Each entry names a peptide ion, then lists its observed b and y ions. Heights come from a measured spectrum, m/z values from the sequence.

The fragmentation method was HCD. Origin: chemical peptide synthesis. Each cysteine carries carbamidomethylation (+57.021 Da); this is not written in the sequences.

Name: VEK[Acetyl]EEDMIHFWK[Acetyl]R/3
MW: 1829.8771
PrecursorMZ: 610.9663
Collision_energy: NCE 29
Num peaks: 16
175.119 210 y1
229.118 659 b2
345.224 210 y2
399.224 290 b3
408.219 440 y5^2
530.281 80 y7^2
531.304 529 y3
587.795 190 y8^2
652.316 529 y9^2
678.372 739 y4
716.838 789 y10^2
772.336 60 b6
801.890 999 y11^2
815.431 819 y5
866.412 270 y12^2
1059.556 70 y7

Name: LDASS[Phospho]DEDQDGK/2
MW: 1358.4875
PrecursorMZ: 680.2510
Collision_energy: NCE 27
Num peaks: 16
147.113 80 y1
204.134 200 y2
229.118 999 b2
300.155 559 b3
319.161 190 y3
447.220 90 y4
562.247 250 y5
566.195 450 y10^2
623.709 110 y11^2
669.213 80 b6
691.289 120 y6
806.316 180 y7
973.315 210 y8
1060.347 270 y9
1131.384 360 y10
1246.411 180 y11

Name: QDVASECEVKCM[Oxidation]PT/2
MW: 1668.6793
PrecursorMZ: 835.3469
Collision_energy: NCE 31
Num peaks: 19
217.118 999 y2
244.093 609 b2
343.161 579 b3
364.154 90 y3
414.198 140 b4
501.230 30 b5
524.184 100 y4
630.273 50 b6
652.279 450 y5
664.270 40 y11^2
751.348 140 y6
880.390 90 y7
1018.415 60 b9
1040.421 270 y8
1146.510 40 b10
1169.464 100 y9
1256.496 240 y10
1327.533 160 y11
1426.601 50 y12

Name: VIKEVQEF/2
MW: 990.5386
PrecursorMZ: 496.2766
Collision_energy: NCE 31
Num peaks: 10
166.086 999 y1
213.160 150 b2
295.129 60 y2
341.255 50 b3
470.297 240 b4
569.366 140 b5
697.424 140 b6
779.393 679 y6
826.467 110 b7
892.477 170 y7

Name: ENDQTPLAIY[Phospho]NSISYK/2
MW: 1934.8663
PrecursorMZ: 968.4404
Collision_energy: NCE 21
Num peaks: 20
147.113 40 y1
244.093 30 b2
310.176 30 y2
397.208 110 y3
487.178 50 b4
588.226 340 b5
674.831 90 y11^2
711.367 20 y6
725.355 70 y12^2
789.384 110 y13^2
798.363 90 b7
846.898 80 y14^2
869.400 80 b8
903.919 30 y15^2
954.397 350 y7
982.484 100 b9
1067.481 200 y8
1138.518 350 y9
1348.655 999 y11
1449.703 150 y12

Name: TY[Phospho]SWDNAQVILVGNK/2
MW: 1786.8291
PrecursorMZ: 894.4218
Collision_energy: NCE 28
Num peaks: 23
147.113 60 y1
261.156 70 y2
318.177 999 y3
345.085 849 b2
417.246 519 y4
432.117 400 b3
530.330 699 y5
618.196 50 b4
643.414 460 y6
733.223 180 b5
742.482 310 y7
847.266 60 b6
870.541 230 y8
918.303 50 b7
941.578 290 y9
1046.362 50 b8
1055.621 380 y10
1145.430 190 b9
1170.648 579 y11
1258.514 70 b10
1356.727 260 y12
1371.598 40 b11
1443.759 509 y13

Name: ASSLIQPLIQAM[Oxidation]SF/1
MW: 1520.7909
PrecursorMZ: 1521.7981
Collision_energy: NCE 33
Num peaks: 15
159.076 71 b2
246.108 184 b3
253.118 71 y2
359.193 999 b4
400.154 285 y3
471.191 163 y4
472.277 673 b5
599.249 245 y5
600.335 489 b6
697.388 285 b7
712.333 235 y6
810.472 387 b8
922.470 958 y8
923.556 255 b9
1051.615 133 b10

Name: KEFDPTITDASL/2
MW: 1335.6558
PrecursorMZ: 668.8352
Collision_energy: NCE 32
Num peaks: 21
132.102 460 y1
219.134 999 y2
258.145 40 b2
290.171 80 y3
359.674 50 b6^2
405.213 130 b3
416.216 70 b7^2
466.740 140 b8^2
506.246 110 y5
520.240 619 b4
524.253 70 b9^2
559.772 90 b10^2
603.288 80 b11^2
617.293 30 b5
718.341 549 b6
817.430 50 y8
831.425 709 b7
932.457 190 y9
1047.499 619 b9
1118.536 420 b10
1205.568 150 b11

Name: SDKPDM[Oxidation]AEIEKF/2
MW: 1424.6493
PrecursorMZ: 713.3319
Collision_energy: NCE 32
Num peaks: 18
166.086 140 y1
203.066 100 b2
294.181 999 y2
331.161 110 b3
423.224 250 y3
536.308 140 y4
543.241 120 b5
548.255 200 y9^2
612.302 350 y10^2
690.276 120 b6
736.388 90 y6
761.313 170 b7
883.423 150 y7
890.356 559 b8
998.450 110 y8
1003.440 410 b9
1095.503 949 y9
1132.483 509 b10

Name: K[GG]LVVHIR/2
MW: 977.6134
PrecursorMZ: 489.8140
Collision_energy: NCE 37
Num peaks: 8
175.119 490 y1
288.203 160 y2
356.229 100 b2
425.262 310 y3
455.298 80 b3
524.330 410 y4
623.399 999 y5
736.483 480 y6

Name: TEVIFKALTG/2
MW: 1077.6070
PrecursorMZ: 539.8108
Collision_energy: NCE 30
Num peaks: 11
177.087 150 y2
231.098 999 b2
330.166 320 b3
361.208 10 y4
443.250 40 b4
489.303 120 y5
636.372 340 y6
749.456 260 y7
789.451 50 b7
848.524 250 y8
902.535 40 b8

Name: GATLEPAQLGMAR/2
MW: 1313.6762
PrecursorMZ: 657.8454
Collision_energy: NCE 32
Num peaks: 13
175.119 10 y1
230.114 120 b3
246.156 10 y2
343.198 40 b4
422.229 80 y8^2
434.218 50 y4
472.240 20 b5
547.302 40 y5
675.361 30 y6
746.398 40 y7
843.451 999 y8
972.493 200 y9
1085.577 40 y10

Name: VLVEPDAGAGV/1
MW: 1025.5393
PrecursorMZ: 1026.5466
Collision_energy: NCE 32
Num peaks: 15
175.108 30 y2
213.160 260 b2
246.145 20 y3
303.166 30 y4
312.228 140 b3
374.203 90 y5
441.271 90 b4
489.230 20 y6
586.283 999 y7
653.350 20 b6
715.326 60 y8
724.388 40 b7
781.409 30 b8
852.446 40 b9
909.468 20 b10